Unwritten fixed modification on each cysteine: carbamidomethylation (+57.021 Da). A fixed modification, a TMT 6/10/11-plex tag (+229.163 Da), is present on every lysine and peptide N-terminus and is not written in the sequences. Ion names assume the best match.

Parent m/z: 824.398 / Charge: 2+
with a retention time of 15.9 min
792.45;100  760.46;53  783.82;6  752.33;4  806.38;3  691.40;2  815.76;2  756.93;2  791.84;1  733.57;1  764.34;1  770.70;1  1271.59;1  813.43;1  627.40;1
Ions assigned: nothing assigned
Ranking:
1) M(ox)NNTENCYK (confidence 90%)
Explained intensity: 0%
Taxon: Homo sapiens
Order not shown by the fragments: M1-K9

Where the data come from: This one is from Homo sapiens. The sample: run type: fraction series; strain: Jurkat; material: cells; health: T-cell acute lymphoblastic leukemia cell line; time: 4 hours; tmt channels: vehicle (DMSO) x3, ALV1 1 µM, ALV2 1 µM; fraction: 4. Protease: trypsin. The peptide ions were fragmented by CID; the mass spectrometer was Orbitrap Fusion Lumos. Fragment m/z values are accurate only to about 0.5.